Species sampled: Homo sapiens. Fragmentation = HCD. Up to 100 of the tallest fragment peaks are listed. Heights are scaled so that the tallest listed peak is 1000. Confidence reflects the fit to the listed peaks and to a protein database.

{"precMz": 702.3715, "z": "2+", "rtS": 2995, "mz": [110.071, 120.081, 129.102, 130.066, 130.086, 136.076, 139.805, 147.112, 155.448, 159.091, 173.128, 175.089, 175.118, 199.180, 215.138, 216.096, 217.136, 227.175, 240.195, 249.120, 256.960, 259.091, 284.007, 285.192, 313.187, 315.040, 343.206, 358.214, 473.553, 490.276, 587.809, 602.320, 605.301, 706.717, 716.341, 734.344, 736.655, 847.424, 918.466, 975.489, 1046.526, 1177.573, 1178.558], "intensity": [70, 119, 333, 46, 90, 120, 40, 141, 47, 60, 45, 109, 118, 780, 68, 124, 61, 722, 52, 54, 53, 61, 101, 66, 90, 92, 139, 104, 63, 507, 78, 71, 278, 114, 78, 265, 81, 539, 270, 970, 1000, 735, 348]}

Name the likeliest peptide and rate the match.
ILMAGALEDFPAR (secure, 99%)

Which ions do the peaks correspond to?
175.118: y(1)
343.206: y(3)
490.276: y(4)
605.301: y(5)
734.344: y(6)
847.424: y(7)
918.466: y(8)
975.489: y(9)
1046.526: y(10)
1177.573: y(11)
227.175: b(2)
358.214: b(3)
716.341: y(6)-H2O
199.180: a(2)
313.187: internal-AGAL
120.081: imm. F

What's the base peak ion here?
The peak at m/z 1046.526 comes from y(10), that is, the last 10 residues (AGALEDFPAR), charge 1+.

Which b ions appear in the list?
b2 and b3.